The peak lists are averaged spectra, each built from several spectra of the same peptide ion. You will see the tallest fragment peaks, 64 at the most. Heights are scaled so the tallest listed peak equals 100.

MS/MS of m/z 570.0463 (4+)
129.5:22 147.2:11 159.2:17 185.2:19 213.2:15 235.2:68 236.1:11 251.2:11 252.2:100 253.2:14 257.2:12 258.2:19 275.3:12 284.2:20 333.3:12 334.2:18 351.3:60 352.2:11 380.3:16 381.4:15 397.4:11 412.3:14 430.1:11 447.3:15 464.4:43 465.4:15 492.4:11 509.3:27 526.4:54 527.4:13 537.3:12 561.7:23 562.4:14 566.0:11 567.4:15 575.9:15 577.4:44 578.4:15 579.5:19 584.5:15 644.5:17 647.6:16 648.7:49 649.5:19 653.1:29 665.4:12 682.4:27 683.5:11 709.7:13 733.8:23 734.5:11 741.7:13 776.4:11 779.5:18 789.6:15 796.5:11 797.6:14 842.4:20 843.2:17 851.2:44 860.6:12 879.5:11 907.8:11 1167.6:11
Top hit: NHVILPWLHGGQENGVNHQK
Reliability: almost certain, 99%
Matched intensity: 63%; Bonds covered: 12 of 19
Identified fragments:
147.2 → y1 +K
275.3 → y2 +Q
412.3 → y3 +H
526.4 → y4 +N
682.4 → y6 +GV
796.5 → y7 +N
653.1 → y12^2
709.7 → y13^2 +L
851.2 → y15^2 +PW
907.8 → y16^2 +L
252.2 → b2 +NH
351.3 → b3 +V
464.4 → b4 +I
577.4 → b5 +L
860.6 → b7 +PW
741.7 → b13^2
257.2 → y2-18
258.2 → y2-17
509.3 → y4-17
665.4 → y6-17
779.5 → y7-17
235.2 → b2-17
333.3 → b3-18
334.2 → b3-17
447.3 → b4-17
789.6 → b14-18^2
584.5 → y11^2 or b10^2
1167.6 → y11 or b10
159.2 → immonium W
352.2 → b3 iso1
465.4 → b4 iso1
527.4 → y4 iso1
578.4 → b5 iso1
683.5 → y6 iso1

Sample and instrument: Material from Zea mays was analysed. Spectra were acquired by HCD fragmentation. The fragment scans are low resolution (about ±0.5 m/z).